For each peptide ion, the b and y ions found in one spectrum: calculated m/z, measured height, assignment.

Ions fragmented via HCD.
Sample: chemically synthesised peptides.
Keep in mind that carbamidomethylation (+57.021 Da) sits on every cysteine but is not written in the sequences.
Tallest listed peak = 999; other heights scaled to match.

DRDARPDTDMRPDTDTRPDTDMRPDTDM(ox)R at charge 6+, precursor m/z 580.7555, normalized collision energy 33
175.119 57 y(1)
272.135 53 b(2)
307.654 109 b(5)²⁺
322.154 367 y(2)
356.180 21 b(6)²⁺
375.658 17 y(6)²⁺
387.162 473 b(3)
413.694 182 b(7)²⁺
443.870 64 b(11)³⁺
458.199 28 b(4)
464.218 101 b(8)²⁺
476.221 25 b(12)³⁺
489.206 18 y(12)³⁺
514.564 159 b(13)³⁺
519.229 405 y(8)²⁺
521.731 999 b(9)²⁺
538.229 47 y(4)
548.246 104 b(14)³⁺
574.923 439 y(14)³⁺
586.588 755 b(15)³⁺
587.251 376 b(10)²⁺
613.265 9 y(15)³⁺
620.271 68 b(16)³⁺
627.266 98 y(10)²⁺
646.948 25 y(16)³⁺
665.302 22 b(11)²⁺
672.305 21 b(17)³⁺
717.641 20 y(18)³⁺
733.306 34 y(12)²⁺
750.309 30 y(6)

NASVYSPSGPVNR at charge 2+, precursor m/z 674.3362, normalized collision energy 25
175.119 19 y(1)
186.087 407 b(2)
273.119 151 b(3)
289.162 30 y(2)
363.698 63 y(7)²⁺
372.188 166 b(4)
388.230 2 y(3)
407.214 33 y(8)²⁺
485.283 37 y(4)
488.746 50 y(9)²⁺
535.251 110 b(5)
538.280 13 y(10)²⁺
542.305 58 y(5)
581.796 61 y(11)²⁺
617.315 13 y(12)²⁺
622.283 95 b(6)
629.337 45 y(6)
719.336 5 b(7)
726.389 896 y(7)
806.368 7 b(8)
813.421 700 y(8)
863.389 5 b(9)
960.442 3 b(10)
976.485 999 y(9)
1059.510 5 b(11)
1075.553 204 y(10)
1162.585 202 y(11)
1173.553 3 b(12)
1233.622 2 y(12)

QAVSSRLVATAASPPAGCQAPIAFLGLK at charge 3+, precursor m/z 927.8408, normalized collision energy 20
147.113 11 y(1)
200.103 9 b(2)
260.197 4 y(2)
299.171 6 b(3)
317.218 11 y(3)
429.776 4 y(8)²⁺
430.302 11 y(4)
507.291 14 b(10)²⁺
542.809 31 b(11)²⁺
577.371 9 y(5)
578.328 63 b(12)²⁺
609.339 7 y(11)²⁺
621.844 72 b(13)²⁺
648.408 11 y(6)
670.370 23 b(14)²⁺
718.896 10 b(15)²⁺
721.895 15 y(14)²⁺
754.415 13 b(16)²⁺
770.421 999 y(15)²⁺
782.926 5 b(17)²⁺
813.937 107 y(16)²⁺
841.489 24 b(8)
849.456 16 y(17)²⁺
858.545 54 y(8)
884.974 13 y(18)²⁺
929.582 32 y(9)
935.498 14 y(19)²⁺
962.489 27 b(20)²⁺
971.017 13 y(20)²⁺
1013.574 16 b(10)
1057.641 12 y(10)
1067.557 7 b(22)²⁺
1103.076 7 b(23)²⁺
1155.648 70 b(12)
1176.610 14 b(24)²⁺
1217.671 14 y(11)
1242.680 357 b(13)
1274.693 30 y(12)
1291.710 9 y(26)²⁺
1345.730 7 y(13)
1442.782 61 y(14)
1539.835 78 y(15)
1564.844 6 b(17)
1626.867 14 y(16)

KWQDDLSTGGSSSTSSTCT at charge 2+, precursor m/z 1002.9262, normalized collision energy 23
280.096 999 y(2)
315.182 59 b(2)
381.144 413 y(3)
443.240 123 b(3)
468.176 192 y(4)
555.208 310 y(5)
558.267 93 b(4)
656.256 202 y(6)
673.294 222 b(5)
725.826 99 b(14)²⁺
743.288 206 y(7)
769.342 133 b(15)²⁺
786.378 648 b(6)
830.320 254 y(8)
863.382 127 b(17)²⁺
873.410 537 b(7)
917.352 151 y(9)
943.397 263 b(18)²⁺
974.458 501 b(8)
1031.395 464 y(11)
1088.501 183 b(10)
1132.442 306 y(12)
1175.533 188 b(11)
1219.474 267 y(13)
1262.565 163 b(12)
1349.597 127 b(13)
1537.677 75 b(15)

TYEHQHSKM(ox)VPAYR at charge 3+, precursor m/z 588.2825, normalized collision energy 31
175.119 153 y(1)
253.640 69 y(4)²⁺
265.118 366 b(2)
394.161 44 b(3)
398.672 45 b(6)²⁺
409.219 28 y(3)
440.739 64 y(7)²⁺
442.188 60 b(7)²⁺
484.255 153 y(8)²⁺
506.272 999 y(4)
531.220 64 b(4)
552.785 127 y(9)²⁺
579.753 206 b(9)²⁺
605.341 269 y(5)
616.814 117 y(10)²⁺
629.288 109 b(10)²⁺
659.278 135 b(5)
685.343 371 y(11)²⁺
749.865 618 y(12)²⁺
752.376 231 y(6)
796.337 105 b(6)
831.396 124 y(13)²⁺
880.471 46 y(7)
883.369 57 b(7)
967.503 68 y(8)
1011.464 68 b(8)
1104.562 60 y(9)

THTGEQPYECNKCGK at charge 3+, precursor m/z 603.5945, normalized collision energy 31
147.113 64 y(1)
204.134 119 y(2)
239.114 999 b(2)
263.616 17 b(5)²⁺
303.655 19 y(5)²⁺
327.646 78 b(6)²⁺
340.162 159 b(3)
364.165 180 y(3)
376.172 86 b(7)²⁺
383.670 72 y(6)²⁺
397.183 31 b(4)
448.192 42 y(7)²⁺
492.260 82 y(4)
522.225 18 b(9)²⁺
526.226 145 b(5)
529.723 34 y(8)²⁺
578.250 551 y(9)²⁺
602.240 13 b(10)²⁺
606.303 104 y(5)
642.279 55 y(10)²⁺
654.284 638 b(6)
706.800 43 y(11)²⁺
723.309 14 b(12)²⁺
735.311 225 y(12)²⁺
751.337 14 b(7)
766.333 358 y(6)
785.835 702 y(13)²⁺
831.835 22 b(14)²⁺
895.376 426 y(7)
914.400 31 b(8)
1043.443 26 b(9)
1058.439 143 y(8)
1155.492 425 y(9)

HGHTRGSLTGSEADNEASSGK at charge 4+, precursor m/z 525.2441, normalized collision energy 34
147.113 397 y(1)
195.088 215 b(2)
204.134 567 y(2)
291.166 346 y(3)
378.198 574 y(4)
449.235 909 y(5)
502.755 799 b(10)²⁺
546.271 557 b(11)²⁺
578.278 523 y(6)
610.792 999 b(12)²⁺
646.311 554 b(13)²⁺
646.317 554 b(6)
692.321 421 y(7)
703.824 556 b(14)²⁺
760.845 309 b(15)²⁺
807.348 348 y(8)

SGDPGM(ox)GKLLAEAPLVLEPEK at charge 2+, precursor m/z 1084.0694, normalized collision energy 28
147.113 15 y(1)
276.155 5 y(2)
373.208 300 y(3)
414.162 4 b(5)
502.251 65 y(4)
561.197 48 b(6)
615.335 72 y(5)
618.219 17 b(7)
622.303 5 b(13)²⁺
670.829 13 b(14)²⁺
714.403 31 y(6)
727.371 24 b(15)²⁺
746.314 31 b(8)
776.906 29 b(16)²⁺
803.974 5 y(15)²⁺
833.448 17 b(17)²⁺
859.398 45 b(9)
877.492 13 y(16)²⁺
897.969 6 b(18)²⁺
906.003 5 y(17)²⁺
924.540 85 y(8)
954.529 999 y(18)²⁺
972.482 51 b(10)
995.577 70 y(9)
1012.043 24 y(19)²⁺
1043.519 40 b(11)
1124.620 57 y(10)
1172.562 32 b(12)
1195.657 109 y(11)
1243.599 38 b(13)
1308.741 78 y(12)
1421.825 65 y(13)
1453.736 5 b(15)
1549.920 5 y(14)
1552.804 18 b(16)
1606.941 14 y(15)
1665.888 6 b(17)
1794.931 19 b(18)

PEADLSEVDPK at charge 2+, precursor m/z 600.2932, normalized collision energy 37
147.113 155 y(1)
227.103 297 b(2)
244.166 999 y(2)
298.140 137 b(3)
359.193 55 y(3)
413.167 257 b(4)
458.261 34 y(4)
526.251 55 b(5)
587.304 25 y(5)
613.283 24 b(6)
674.336 48 y(6)
742.325 27 b(7)
787.420 37 y(7)
841.394 10 b(8)
902.447 32 y(8)
956.421 25 b(9)
973.484 82 y(9)
1102.526 40 y(10)

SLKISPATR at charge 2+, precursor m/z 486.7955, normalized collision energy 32
175.119 50 y(1)
201.123 70 b(2)
222.632 4 y(4)²⁺
266.148 3 y(5)²⁺
276.167 9 y(2)
329.218 79 b(3)
347.204 8 y(3)
386.737 462 y(7)²⁺
442.302 192 b(4)
443.279 36 y(8)²⁺
444.257 247 y(4)
529.334 40 b(5)
531.289 981 y(5)
644.373 999 y(6)
697.424 3 b(7)
772.468 339 y(7)
798.472 3 b(8)
885.552 3 y(8)

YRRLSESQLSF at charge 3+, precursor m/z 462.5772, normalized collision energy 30
166.086 808 y(1)
253.118 360 y(2)
320.172 6 b(2)
403.219 59 b(6)²⁺
446.735 112 b(7)²⁺
510.765 999 b(8)²⁺
533.780 15 y(9)²⁺
567.307 394 b(9)²⁺
610.823 374 b(10)²⁺
611.831 67 y(10)²⁺
1020.522 13 b(8)